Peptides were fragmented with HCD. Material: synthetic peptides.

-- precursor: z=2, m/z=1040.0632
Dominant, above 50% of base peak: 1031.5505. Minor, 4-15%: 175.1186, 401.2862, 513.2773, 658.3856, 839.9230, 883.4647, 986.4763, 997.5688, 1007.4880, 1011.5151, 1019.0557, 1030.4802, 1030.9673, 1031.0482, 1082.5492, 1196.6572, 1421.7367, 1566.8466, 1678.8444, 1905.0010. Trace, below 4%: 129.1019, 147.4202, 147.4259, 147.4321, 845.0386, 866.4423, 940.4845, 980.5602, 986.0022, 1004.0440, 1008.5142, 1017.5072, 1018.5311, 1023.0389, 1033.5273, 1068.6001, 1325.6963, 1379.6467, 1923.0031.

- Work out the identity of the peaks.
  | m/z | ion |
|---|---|
| 175.12 | y1 |
| 401.29 | y3 |
| 513.28 | b4 |
| 658.39 | y5 |
| 839.92 | b15^2+ |
| 866.44 | b7-17 |
| 883.46 | b7 |
| 940.48 | b8 |
| 997.57 | y8 |
| 1011.52 | b9 |
| 1031.05 | precursor-18^2+ |
| 1031.55 | precursor-17^2+ |
| 1068.60 | y9 |
| 1082.55 | b10 |
| 1196.66 | y11 |
| 1325.70 | y12 |
| 1421.74 | b13 |
| 1566.85 | y14 |
| 1678.84 | b15 |
| 1905.00 | b17 |
| 1923.00 | y17 |

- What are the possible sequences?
  * RLNELQEGAAPLEQEIIR | 0.99

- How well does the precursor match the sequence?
  The calculated m/z comes out at 1040.0633, for an error of -0.1 ppm.

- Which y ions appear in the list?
  y1, y3, y5, y8, y9, y11, y12, y14 and y17.

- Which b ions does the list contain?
  b4, b7, b8, b9, b10, b13, b15 and b17.